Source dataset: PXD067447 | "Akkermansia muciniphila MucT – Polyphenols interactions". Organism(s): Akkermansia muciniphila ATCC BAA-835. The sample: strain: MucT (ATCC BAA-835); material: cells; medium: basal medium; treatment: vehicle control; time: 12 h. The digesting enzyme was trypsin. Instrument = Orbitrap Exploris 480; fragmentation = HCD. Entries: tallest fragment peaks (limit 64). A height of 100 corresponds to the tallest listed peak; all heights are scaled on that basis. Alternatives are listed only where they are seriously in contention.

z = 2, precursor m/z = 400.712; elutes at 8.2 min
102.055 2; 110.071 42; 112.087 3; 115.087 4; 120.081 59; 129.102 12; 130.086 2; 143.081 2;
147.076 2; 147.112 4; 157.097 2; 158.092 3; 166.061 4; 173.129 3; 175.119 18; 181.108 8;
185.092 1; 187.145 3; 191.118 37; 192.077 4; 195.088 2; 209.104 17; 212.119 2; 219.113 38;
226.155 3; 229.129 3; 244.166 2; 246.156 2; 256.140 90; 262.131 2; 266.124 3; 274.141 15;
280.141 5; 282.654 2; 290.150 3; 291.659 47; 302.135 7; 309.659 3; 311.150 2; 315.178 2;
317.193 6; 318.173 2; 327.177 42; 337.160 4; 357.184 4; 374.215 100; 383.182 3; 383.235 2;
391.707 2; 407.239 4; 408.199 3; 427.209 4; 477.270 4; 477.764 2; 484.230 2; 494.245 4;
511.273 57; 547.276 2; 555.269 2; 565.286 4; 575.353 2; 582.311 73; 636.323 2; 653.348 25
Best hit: (pyro)-QAMLQAR
Assignment confidence: 75%
Observed mass: 799.409 Da
Interpreted peaks: immonium R-NH3 (112.087); y1-NH3 (158.092); y1 (175.119); y2-NH3 (229.129); y2 (246.156); y3-NH3 (357.184); y3 (374.215); precursor-H2O 2+ (391.707)